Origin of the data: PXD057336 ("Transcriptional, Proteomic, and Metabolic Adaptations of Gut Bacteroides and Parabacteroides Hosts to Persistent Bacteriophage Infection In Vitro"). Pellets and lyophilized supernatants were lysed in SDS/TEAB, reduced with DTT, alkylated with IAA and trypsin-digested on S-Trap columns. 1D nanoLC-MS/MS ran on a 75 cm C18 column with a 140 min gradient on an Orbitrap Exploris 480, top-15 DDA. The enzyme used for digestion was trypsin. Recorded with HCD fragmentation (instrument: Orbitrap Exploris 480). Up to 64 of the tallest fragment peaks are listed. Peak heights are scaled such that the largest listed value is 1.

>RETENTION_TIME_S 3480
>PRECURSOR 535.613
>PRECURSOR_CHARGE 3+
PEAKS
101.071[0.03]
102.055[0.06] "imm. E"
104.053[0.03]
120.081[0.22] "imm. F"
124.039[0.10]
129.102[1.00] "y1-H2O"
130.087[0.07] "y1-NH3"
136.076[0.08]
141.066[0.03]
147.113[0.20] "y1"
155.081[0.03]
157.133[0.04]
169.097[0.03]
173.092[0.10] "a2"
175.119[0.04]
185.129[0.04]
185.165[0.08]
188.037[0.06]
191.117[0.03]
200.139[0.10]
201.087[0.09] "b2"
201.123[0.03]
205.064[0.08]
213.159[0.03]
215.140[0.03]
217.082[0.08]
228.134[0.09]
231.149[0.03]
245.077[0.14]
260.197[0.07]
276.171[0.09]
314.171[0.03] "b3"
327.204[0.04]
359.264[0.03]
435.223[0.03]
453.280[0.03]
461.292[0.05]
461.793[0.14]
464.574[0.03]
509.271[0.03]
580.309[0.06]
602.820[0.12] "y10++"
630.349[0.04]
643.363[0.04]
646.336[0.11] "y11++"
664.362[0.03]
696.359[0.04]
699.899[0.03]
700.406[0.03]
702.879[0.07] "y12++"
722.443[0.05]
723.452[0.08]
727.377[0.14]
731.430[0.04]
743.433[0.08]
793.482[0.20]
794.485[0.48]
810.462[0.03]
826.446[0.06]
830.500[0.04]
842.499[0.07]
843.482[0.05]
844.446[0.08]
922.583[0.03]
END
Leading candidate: AEISPDINRDTFVK (0.90)
Modified residues: none
Molecular formula: C70H113N19O24
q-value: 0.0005
Observed mass: 1603.817 Da
Order not shown by the fragments: A1-E2, P5-V13
Likely interfering peptide: NLVIVESPAK (2+, m/z 535.32): 228.134 [b2]; 327.204 [b3]; 630.349 [y6]; 743.433 [y7]; 842.499 [y8]